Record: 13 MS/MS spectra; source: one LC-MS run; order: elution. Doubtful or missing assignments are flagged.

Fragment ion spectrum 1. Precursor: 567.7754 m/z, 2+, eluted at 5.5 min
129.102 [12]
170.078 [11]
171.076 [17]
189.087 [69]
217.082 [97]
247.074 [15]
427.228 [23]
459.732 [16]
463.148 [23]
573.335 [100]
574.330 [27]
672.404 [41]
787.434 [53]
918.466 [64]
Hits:
* SEMDVPNSKK | 90%
Identified fragments: y5 (573.34); y6 (672.40); y7 (787.43); y8 (918.47); y8²⁺ (459.73); b2 (217.08); b4 (463.15); y1-H2O (129.10); a2 (189.09); MD internal (247.07); PNSK internal (427.23)

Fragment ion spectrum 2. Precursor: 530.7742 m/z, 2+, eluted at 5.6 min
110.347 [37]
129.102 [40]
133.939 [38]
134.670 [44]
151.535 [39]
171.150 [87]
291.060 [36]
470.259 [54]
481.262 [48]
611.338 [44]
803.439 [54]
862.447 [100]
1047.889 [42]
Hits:
* GAEPVHPPEK | 60%
Identified fragments: y4 (470.26); y7 (803.44); y1-H2O (129.10)

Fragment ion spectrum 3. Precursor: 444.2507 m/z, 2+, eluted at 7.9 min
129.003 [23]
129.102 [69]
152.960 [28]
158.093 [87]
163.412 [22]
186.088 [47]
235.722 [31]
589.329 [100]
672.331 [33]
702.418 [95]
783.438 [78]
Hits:
* NAINQSIK | 90%
Identified fragments: y5 (589.33); y6 (702.42); b2 (186.09); y1-H2O (129.10); a2 (158.09)

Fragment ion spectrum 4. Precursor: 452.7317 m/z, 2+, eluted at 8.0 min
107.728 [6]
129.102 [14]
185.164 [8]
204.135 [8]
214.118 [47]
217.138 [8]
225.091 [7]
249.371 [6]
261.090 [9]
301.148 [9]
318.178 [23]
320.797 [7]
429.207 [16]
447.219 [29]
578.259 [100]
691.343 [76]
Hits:
* GGVIMENGK | 99%
Identified fragments: y2 (204.14); y3 (318.18); y4 (447.22); y5 (578.26); y6 (691.34); b3 (214.12); y1-H2O (129.10); y3-NH3 (301.15); y4-H2O (429.21); ME internal (261.09)

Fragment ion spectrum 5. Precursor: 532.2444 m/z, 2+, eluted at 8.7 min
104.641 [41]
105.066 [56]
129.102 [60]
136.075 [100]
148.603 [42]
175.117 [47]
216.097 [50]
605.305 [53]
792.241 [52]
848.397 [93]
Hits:
* SQNEVEAMR | 90%
Identified fragments: y1 (175.12); y5 (605.31); y7 (848.40); b2 (216.10)

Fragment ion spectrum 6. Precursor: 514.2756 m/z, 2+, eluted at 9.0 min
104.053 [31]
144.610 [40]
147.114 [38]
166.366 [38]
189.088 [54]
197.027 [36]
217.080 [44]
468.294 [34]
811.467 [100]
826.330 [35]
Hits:
* SETLEAIHK | 90%
Identified fragments: y1 (147.11); y4 (468.29); y7 (811.47); b2 (217.08); a2 (189.09)

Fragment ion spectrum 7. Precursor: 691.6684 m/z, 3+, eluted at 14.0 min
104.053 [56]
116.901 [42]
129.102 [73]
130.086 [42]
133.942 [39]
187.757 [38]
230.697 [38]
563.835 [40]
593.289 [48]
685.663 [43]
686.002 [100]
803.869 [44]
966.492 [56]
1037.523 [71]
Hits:
* QFKEDSGIMAGTSKPDYAK | 60%
Identified fragments: y5 (593.29); y9 (966.49); y10 (1037.52); y1-H2O (129.10); y1-NH3 (130.09); p-H2O³⁺ (685.66); p-NH3³⁺ (686.00); imm. M (104.05)

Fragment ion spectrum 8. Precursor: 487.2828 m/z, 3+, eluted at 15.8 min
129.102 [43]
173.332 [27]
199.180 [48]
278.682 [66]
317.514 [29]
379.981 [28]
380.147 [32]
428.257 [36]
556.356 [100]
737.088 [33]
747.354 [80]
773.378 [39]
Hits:
* ELAYKGEIPGVRK | 60%
Identified fragments: y5 (556.36); y5²⁺ (278.68); y8²⁺ (428.26); y1-H2O (129.10); b7-H2O (773.38)

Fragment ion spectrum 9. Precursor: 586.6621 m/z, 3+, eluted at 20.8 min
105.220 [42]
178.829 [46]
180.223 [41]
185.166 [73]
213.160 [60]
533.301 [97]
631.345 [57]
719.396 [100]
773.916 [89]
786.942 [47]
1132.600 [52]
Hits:
* IVDVAKEANVSVATVSR | 90%
Identified fragments: y5 (533.30); y7 (719.40); y11 (1132.60); b2 (213.16); a2 (185.17)

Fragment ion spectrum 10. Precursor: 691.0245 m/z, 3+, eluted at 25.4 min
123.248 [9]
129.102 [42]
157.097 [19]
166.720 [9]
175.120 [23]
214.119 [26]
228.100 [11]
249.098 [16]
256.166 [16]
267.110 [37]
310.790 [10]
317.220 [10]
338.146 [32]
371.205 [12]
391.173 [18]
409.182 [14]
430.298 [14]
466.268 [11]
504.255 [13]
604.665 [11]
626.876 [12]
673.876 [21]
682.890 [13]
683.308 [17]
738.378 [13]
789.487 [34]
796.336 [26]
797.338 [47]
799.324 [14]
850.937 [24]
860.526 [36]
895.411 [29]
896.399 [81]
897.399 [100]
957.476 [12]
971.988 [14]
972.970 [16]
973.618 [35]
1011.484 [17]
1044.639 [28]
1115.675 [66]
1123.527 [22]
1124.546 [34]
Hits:
* KAGNPQPLYEEIGDIRDR | 60%
Identified fragments: y1 (175.12); y12²⁺ (738.38); y14²⁺ (850.94); y17²⁺ (971.99); b4 (371.21)
Looks chimeric with: EHAALAPVYLGIK, 2+, precursor 691.40. Ions: b2 (267.11); y3 (317.22); b3 (338.15); b4 (409.18); y7 (789.49); y8 (860.53); y9 (973.62)

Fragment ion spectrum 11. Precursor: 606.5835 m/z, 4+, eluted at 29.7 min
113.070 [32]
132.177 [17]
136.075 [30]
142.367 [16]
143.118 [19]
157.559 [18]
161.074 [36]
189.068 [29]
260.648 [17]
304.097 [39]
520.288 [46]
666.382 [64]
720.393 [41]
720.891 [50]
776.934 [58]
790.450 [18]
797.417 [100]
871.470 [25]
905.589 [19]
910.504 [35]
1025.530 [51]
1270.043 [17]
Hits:
* GLTEKGDAVLIQRPVYYPFTR | 60%
Identified fragments: y4 (520.29); y4²⁺ (260.65); y11²⁺ (720.39); y12²⁺ (776.93); y15-H2O²⁺ (910.50); a2 (143.12); imm. Y (136.08); y11²⁺ 13C (720.89)
Looks chimeric with: GMDIMFVTTAK, 2+, precursor 607.30. Ions: b2 (189.07); b3 (304.10); y6 (666.38); y7 (797.42); y9 (1025.53)

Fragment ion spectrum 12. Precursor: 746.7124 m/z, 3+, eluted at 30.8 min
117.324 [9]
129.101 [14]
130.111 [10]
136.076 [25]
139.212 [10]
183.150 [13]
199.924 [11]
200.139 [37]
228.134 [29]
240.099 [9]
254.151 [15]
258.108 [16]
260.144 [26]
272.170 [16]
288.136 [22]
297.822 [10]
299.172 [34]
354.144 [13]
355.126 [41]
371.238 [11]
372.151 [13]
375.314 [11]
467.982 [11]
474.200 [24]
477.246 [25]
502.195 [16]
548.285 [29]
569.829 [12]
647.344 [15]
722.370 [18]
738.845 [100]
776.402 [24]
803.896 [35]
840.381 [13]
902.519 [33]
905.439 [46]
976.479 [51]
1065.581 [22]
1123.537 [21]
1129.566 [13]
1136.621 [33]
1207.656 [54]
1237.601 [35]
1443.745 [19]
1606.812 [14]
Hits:
* NLAYGIYGGSLETYHEVVPR | 90%
Identified fragments: y2 (272.17); y3 (371.24); y9 (1129.57); y13 (1443.75); y13²⁺ (722.37); y14 (1606.81); y14²⁺ (803.90); b2 (228.13); b3 (299.17); a2 (200.14); imm. Y (136.08)

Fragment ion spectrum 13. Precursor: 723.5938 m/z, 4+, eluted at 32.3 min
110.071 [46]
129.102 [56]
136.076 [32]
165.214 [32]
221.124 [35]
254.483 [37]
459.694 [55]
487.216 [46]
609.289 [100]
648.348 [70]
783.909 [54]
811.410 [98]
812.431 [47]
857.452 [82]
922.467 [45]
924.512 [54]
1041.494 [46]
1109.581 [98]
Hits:
* HYKDMQDMEFTVEKGQLYMLQTR | 90%
Identified fragments: y5 (648.35); y6 (811.41); y7 (924.51); y9 (1109.58); y13²⁺ (783.91); y14²⁺ (857.45); b7²⁺ (459.69); imm. H (110.07); imm. Y (136.08)

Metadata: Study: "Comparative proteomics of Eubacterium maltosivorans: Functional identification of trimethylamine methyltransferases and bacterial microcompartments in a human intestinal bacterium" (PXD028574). The biological material was derived from Eubacterium maltosivorans. Sample conditions: material: cells; medium: basal medium with 2.5 g/L peptone and 2.5 g/L yeast extract; treatment: carnitine; dose: 20 mM; time: late exponential phase. Cleaved with trypsin. These are HCD spectra acquired on Orbitrap Exploris 480.